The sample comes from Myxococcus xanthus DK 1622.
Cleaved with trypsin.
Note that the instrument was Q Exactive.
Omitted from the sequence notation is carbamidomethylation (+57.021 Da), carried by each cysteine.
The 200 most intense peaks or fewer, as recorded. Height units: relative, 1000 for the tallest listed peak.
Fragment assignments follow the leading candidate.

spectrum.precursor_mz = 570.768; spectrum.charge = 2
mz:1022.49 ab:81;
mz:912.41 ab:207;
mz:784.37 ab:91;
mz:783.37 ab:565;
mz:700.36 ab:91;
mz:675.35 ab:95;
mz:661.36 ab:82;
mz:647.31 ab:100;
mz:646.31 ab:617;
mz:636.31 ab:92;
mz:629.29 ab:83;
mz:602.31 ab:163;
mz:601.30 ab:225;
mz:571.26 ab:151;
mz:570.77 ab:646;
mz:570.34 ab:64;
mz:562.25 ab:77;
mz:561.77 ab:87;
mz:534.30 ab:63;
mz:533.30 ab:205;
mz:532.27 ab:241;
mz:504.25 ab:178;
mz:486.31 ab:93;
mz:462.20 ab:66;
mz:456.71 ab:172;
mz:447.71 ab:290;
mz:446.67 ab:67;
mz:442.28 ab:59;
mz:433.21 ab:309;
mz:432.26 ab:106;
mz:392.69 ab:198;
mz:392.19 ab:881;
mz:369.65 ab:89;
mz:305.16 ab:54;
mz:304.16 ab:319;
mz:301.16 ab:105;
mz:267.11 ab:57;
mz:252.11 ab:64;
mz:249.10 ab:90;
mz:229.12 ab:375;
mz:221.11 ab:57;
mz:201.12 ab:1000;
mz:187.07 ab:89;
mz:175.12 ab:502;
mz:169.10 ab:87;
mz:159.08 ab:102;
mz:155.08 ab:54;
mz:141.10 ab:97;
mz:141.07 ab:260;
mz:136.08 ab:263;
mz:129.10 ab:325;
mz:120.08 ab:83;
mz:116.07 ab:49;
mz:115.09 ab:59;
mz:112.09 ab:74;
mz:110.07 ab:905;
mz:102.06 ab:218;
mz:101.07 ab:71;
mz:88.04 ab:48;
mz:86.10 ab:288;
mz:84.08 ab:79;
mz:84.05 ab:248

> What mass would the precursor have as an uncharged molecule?
With 1.00728 as the proton mass, (m/z − 1.00728) × 2 = 1139.521 Da.

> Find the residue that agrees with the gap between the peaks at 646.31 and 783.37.
The gap amounts to 137.06; the matching residue is histidine (H) at residue mass 137.06.

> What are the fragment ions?
175.12 (y1 +R); 304.16 (y2 +E); 532.27 (y4 +VE); 646.31 (y5 +N); 783.37 (y6 +H); 392.19 (y6²⁺); 912.41 (y7 +E); 456.71 (y7²⁺); 229.12 (b2 +DL); 629.29 (y5-NH3); 447.71 (y7-H2O²⁺); 504.25 (y8-H2O²⁺); 88.04 (a1); 201.12 (a2); 561.77 (parent-H2O²⁺); 562.25 (parent-NH3²⁺); 570.77 (parent²⁺); 249.10 (internal EH-H2O); 252.11 (internal HN); 267.11 (internal EH); 84.05 (imm. E-H2O); 86.10 (imm. L/I); 102.06 (imm. E); 110.07 (imm. H); 112.09 (imm. R-NH3); 305.16 (y2 M+1); 392.69 (y6²⁺ M+1); 647.31 (y5 M+1); 784.37 (y6 M+1)

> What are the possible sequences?
DLEHNVEER (prob. 99%)

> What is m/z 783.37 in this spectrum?
The peak at m/z 783.37 belongs to y6, i.e. the last 6 residues (HNVEER), charge 1+.